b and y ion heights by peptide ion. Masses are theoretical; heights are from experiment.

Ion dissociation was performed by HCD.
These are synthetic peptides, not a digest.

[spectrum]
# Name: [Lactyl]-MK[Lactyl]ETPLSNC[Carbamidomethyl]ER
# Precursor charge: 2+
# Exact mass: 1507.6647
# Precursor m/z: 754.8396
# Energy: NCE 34
175.119  100% (y1)
204.069  19% (b1)
404.185  86% (b2)
578.235  68% (y4)

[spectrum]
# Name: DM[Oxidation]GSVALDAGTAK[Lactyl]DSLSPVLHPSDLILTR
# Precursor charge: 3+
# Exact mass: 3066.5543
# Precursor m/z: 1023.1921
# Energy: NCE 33
175.119  100% (y1)
263.070  15% (b2)
320.091  6% (b3)
389.251  4% (y3)
407.123  3% (b4)
577.229  3% (b6)
615.419  8% (y5)
680.901  4% (y12++)
724.417  4% (y13++)
824.475  4% (y15++)
914.531  42% (y8)
982.047  3% (y17++)
1051.589  15% (y9)
1068.089  3% (y19++)
1096.600  8% (y20++)
1132.118  11% (y21++)
1164.674  6% (y10)
1189.632  9% (y22++)
1246.174  7% (y23++)
1281.692  13% (y24++)
1331.227  4% (y25++)
1360.795  22% (y12)
1447.827  12% (y13)
1647.943  5% (y15)

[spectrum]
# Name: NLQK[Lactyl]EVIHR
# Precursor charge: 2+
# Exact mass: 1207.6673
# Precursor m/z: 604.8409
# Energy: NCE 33
175.119  61% (y1)
228.134  27% (b2)
312.178  44% (y2)
356.193  23% (b3)
425.262  39% (y3)
427.248  5% (y6++)
491.277  14% (y7++)
524.330  32% (y4)
547.819  13% (y8++)
556.309  8% (b4)
653.373  66% (y5)
685.352  5% (b5)
784.420  5% (b6)
853.489  100% (y6)
981.548  90% (y7)
1094.632  2% (y8)

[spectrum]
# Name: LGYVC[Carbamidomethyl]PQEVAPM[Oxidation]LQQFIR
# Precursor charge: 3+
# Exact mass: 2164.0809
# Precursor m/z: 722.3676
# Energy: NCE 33
171.113  11% (b2)
175.119  73% (y1)
288.203  13% (y2)
334.176  37% (b3)
433.245  13% (b4)
435.271  17% (y3)
524.784  100% (y8++)
560.303  8% (y9++)
563.330  31% (y4)
674.358  6% (y11++)
691.389  40% (y5)
804.473  65% (y6)
951.508  20% (y7)
1048.561  95% (y8)
1119.598  20% (y9)
1218.666  9% (y10)